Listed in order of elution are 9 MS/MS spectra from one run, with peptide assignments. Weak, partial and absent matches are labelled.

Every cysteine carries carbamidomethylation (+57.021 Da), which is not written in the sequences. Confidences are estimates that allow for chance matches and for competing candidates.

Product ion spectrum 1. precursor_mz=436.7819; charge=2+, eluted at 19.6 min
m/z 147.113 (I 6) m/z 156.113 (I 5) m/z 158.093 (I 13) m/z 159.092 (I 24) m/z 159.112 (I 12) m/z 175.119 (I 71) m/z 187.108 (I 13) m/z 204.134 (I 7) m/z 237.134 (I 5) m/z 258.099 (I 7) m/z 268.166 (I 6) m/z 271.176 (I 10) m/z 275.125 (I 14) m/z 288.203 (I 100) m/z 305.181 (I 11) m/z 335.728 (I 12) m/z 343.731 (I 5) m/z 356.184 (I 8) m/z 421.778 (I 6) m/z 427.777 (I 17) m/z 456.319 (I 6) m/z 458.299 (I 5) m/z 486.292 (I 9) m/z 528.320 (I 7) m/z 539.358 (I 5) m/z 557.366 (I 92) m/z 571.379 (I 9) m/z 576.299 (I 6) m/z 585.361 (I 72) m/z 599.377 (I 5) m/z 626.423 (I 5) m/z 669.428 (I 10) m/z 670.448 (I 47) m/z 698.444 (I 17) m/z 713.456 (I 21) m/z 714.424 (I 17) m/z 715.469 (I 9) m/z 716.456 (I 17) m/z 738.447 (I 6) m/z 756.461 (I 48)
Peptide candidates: unidentified
Neutral mass: 871.549 Da

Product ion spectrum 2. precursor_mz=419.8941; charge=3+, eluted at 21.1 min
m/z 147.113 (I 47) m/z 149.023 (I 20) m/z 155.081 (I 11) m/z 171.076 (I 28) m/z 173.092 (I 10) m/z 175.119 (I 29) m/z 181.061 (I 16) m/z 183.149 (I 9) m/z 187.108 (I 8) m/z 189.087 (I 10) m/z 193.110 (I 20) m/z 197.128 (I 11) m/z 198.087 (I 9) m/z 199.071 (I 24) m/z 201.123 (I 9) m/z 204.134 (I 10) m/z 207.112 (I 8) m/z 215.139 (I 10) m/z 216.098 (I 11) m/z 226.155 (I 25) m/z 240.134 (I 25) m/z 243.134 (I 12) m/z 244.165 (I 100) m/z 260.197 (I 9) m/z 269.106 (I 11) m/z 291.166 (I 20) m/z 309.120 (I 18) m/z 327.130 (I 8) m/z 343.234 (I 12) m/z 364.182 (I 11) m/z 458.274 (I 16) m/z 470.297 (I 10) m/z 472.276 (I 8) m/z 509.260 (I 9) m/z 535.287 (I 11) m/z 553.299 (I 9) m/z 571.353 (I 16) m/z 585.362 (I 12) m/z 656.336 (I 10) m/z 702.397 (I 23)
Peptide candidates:
  ESQAEKIEVPK - strong
Neutral mass: 1256.660 Da | Residues the ladder does not order: E1-K6
What each peak is:
ion	m/z
y1	147.113
y2	244.165
y3	343.234
y4	472.276
y5	585.362
y2-H2O	226.155
b2-H2O	199.071
b3-H2O	327.130
a2	189.087
internal KIEV	470.297

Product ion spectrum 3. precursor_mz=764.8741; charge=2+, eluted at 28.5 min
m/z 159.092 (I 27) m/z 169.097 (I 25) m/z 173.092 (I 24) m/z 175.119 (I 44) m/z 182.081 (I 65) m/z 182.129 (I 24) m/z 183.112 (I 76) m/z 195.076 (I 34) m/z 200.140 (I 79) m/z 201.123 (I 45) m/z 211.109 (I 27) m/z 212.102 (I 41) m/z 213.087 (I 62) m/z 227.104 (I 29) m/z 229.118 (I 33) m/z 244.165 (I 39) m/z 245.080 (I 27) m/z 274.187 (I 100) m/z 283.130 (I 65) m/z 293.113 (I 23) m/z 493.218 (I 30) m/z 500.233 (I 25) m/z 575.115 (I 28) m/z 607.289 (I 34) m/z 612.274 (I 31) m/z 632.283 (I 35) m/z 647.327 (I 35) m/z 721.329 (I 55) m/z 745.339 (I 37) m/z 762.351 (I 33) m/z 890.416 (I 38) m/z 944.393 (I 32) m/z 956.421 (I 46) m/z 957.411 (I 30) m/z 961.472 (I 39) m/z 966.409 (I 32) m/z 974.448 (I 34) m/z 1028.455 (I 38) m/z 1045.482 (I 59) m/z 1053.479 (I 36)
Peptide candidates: unassigned
Neutral mass: 1527.734 Da

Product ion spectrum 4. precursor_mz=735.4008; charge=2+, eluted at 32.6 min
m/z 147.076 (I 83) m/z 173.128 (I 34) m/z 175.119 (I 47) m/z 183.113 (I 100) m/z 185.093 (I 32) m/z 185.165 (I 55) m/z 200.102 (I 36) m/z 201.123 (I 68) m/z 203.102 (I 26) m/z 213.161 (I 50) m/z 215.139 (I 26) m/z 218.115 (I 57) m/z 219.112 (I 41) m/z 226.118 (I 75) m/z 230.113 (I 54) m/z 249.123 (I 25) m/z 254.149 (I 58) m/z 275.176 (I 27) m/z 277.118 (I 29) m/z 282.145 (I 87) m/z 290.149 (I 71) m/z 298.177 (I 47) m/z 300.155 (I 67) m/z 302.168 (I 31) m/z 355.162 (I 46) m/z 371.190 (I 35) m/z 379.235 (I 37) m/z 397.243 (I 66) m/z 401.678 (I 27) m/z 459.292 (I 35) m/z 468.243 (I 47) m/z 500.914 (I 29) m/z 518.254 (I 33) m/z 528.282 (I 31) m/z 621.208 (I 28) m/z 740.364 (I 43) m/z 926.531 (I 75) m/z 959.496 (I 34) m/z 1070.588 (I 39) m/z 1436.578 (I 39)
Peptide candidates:
  VTAQGSPQELIAAGK - strong
Neutral mass: 1468.787 Da | Residues the ladder does not order: V1-T2, A3-Q4, G5-S6, P7-L10, I11-K15
What each peak is:
ion	m/z
y5	459.292
y9	926.531
y11	1070.588
b2	201.123
b2-H2O	183.113
b3-H2O	254.149
a2	173.128
internal AAG	200.102
internal PQE	355.162
internal QEL	371.190
internal PQEL	468.243

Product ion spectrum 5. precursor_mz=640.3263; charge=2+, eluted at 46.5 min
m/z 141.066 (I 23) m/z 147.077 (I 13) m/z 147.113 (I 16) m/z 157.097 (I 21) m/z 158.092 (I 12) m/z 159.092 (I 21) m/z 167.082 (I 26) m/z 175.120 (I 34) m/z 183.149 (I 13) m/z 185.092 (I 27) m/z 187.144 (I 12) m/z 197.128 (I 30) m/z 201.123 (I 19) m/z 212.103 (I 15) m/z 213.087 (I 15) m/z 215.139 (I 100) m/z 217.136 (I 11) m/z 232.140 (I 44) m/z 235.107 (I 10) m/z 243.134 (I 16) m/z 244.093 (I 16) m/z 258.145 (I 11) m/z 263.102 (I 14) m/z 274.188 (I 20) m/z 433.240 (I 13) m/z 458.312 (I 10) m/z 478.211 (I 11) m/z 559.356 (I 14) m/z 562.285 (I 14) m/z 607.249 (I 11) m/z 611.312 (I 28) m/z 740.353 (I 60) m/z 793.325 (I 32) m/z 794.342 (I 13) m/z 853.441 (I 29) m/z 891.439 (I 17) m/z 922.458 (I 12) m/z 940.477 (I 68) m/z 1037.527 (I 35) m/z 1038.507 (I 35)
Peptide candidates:
  ELPSIESTTFR - moderate
Neutral mass: 1278.638 Da
What each peak is:
ion	m/z
y1	175.120
y5	611.312
y6	740.353
y7	853.441
y8	940.477
y9	1037.527
b2	243.134
y1-NH3	158.092
y8-H2O	922.458
a2	215.139
internal PS-CO	157.097
internal PS-H2O	167.082
internal PS	185.092
internal SI	201.123
Looks chimeric with: GADGALWEMDGR, charge 2, m/z 639.28; its peaks: y2 232.140, b3 244.093, y4 478.211, y5 607.249, y6 793.325

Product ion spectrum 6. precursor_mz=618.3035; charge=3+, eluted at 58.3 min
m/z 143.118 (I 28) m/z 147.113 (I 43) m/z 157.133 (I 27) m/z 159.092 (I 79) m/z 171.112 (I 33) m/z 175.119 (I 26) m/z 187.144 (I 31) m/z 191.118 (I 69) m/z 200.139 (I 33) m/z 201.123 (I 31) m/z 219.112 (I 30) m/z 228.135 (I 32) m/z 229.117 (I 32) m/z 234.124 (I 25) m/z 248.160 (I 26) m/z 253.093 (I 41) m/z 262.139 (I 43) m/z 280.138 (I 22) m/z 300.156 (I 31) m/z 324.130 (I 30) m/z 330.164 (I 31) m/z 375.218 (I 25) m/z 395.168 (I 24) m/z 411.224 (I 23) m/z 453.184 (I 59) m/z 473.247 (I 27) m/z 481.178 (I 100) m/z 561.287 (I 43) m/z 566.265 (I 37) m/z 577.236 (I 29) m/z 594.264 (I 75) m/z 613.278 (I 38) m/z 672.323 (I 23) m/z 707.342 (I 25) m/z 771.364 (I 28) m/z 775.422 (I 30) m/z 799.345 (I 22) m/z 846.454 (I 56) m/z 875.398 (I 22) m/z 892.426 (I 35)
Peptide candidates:
  AFAAHDWPTAINFYTK - strong
Neutral mass: 1851.889 Da | Residues the ladder does not order: A1-F2, A3-D6, P8-I11, N12-F13
What each peak is:
ion	m/z
y1	147.113
y2	248.160
y3	411.224
y5	672.323
b2	219.112
b6	613.278
b7	799.345
a2	191.118
internal AAH	280.138
internal AHD	324.130
internal AAHD	395.168
Imm-W	159.092

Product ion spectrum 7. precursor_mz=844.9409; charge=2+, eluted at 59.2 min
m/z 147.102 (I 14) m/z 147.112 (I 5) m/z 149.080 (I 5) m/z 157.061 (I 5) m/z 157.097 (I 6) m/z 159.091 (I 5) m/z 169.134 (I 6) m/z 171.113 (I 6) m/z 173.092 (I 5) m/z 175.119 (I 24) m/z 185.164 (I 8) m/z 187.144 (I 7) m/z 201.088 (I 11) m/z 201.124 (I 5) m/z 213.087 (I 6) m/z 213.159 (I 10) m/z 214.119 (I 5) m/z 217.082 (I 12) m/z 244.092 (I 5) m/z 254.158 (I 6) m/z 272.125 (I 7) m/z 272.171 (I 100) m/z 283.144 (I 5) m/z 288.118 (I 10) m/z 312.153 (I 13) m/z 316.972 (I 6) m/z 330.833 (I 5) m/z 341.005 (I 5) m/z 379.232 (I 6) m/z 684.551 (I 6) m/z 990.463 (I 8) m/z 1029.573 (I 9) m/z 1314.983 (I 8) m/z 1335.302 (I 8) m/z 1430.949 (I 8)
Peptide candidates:
  TDAEAATLITTTIDPR - weak
Neutral mass: 1687.867 Da
What each peak is:
ion	m/z
y1	175.119
y2	272.171
b2	217.082
b3	288.118
internal AT	173.092
internal AE	201.088
internal DP	213.087
internal AEA	272.125

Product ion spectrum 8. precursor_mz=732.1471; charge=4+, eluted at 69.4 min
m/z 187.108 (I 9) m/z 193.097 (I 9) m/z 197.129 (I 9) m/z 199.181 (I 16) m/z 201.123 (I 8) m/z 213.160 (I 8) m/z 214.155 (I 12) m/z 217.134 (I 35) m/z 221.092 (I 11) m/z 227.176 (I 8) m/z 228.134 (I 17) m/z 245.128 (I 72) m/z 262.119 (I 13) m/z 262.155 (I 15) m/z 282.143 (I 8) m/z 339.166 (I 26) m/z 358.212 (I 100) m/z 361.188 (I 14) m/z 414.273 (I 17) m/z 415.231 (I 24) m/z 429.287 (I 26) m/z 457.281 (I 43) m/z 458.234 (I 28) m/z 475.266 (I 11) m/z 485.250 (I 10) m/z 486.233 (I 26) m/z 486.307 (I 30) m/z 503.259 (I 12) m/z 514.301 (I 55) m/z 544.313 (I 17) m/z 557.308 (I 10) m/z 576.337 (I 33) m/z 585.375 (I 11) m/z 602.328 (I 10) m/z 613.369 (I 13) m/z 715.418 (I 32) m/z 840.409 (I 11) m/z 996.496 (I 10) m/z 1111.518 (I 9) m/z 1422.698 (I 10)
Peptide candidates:
  ILTWITHGQLQVLPTLDGVASDEYKK - weak
Neutral mass: 2924.559 Da
What each peak is:
ion	m/z
y7	840.409
y9	996.496
y10	1111.518
y13	1422.698
b2	227.176
b4	514.301
a2	199.181
a4	486.307

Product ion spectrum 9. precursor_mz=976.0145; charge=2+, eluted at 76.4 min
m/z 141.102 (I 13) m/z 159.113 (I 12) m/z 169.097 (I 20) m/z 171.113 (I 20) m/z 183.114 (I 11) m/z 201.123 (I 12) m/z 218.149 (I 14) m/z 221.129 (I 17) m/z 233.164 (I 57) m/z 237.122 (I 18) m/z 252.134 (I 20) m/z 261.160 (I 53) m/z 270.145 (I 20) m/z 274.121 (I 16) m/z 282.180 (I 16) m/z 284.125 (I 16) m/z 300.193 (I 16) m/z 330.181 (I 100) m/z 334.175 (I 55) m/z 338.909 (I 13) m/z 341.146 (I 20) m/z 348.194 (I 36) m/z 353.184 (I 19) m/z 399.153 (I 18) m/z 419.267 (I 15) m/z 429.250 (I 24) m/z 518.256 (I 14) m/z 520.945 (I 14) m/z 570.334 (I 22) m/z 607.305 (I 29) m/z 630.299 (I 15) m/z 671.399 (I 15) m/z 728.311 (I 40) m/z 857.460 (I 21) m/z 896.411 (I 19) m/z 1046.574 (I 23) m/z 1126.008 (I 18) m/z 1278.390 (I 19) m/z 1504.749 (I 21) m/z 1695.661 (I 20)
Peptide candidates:
  FLSVICGQSTALEDVLAK - strong
Neutral mass: 1950.014 Da | Residues the ladder does not order: F1-L2, I5-Q8, S9-L16, A17-K18
What each peak is:
ion	m/z
y2	218.149
y10	1046.574
y14	1504.749
b2	261.160
b3	348.194
y2-NH3	201.123
b3-H2O	330.181
b4-H2O	429.250
a2	233.164
internal LSV-H2O	282.180
internal LSV	300.193

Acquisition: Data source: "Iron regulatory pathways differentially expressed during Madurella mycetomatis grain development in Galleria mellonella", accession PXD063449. The origin of the sample is Madurella mycetomatis. Sample details: strain: MM55; material: mycelia; treatment: iron limitation; time: 7 days; medium: iron-deplete yeast nitrogen base with glucose and glutamine, pH 6.5; extract: SDS lysate, FASP tryptic digest. The protease used was trypsin. MS instrument: Q Exactive | fragmentation: HCD.